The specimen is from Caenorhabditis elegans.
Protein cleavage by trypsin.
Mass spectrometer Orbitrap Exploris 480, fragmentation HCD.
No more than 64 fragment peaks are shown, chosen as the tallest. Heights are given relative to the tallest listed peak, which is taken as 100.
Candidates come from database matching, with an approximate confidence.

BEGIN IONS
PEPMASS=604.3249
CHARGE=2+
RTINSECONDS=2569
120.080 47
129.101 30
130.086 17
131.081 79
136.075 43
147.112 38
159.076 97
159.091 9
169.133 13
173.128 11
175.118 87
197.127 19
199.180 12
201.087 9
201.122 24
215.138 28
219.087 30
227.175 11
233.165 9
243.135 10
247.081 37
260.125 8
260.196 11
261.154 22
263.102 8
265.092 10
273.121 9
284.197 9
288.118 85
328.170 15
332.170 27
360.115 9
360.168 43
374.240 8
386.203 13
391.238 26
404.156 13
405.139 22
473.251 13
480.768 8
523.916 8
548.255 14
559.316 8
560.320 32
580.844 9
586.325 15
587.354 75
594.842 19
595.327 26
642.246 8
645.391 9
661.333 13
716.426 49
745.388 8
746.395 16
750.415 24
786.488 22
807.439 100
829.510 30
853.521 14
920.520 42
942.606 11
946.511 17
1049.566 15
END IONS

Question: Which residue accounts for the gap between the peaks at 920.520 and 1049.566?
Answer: The peaks are 129.046 apart, matching glutamate (E) with residue mass 129.043.

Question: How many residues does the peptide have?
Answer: 11 residues in total.

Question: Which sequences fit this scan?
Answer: SAEIGYPVMLK
Estimated probability: 99%
Other contenders: none in contention

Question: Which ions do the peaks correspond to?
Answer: y1 at 147.11, y2 at 260.20, y3 at 391.24, y5 at 587.35, y6 at 750.42, y7 at 807.44, y8 at 920.52, y9 at 1049.57, b2 at 159.08, b3 at 288.12, y1-H2O at 129.10, y1-NH3 at 130.09, a2 at 131.08, a3 at 260.13, int. PV-CO at 169.13, int. PV at 197.13, int. AE at 201.09, int. EI-CO at 215.14, int. EI at 243.14, imm(Y) at 136.08

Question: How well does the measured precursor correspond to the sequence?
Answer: The computed m/z is 604.3232; the error is therefore +2.8 ppm.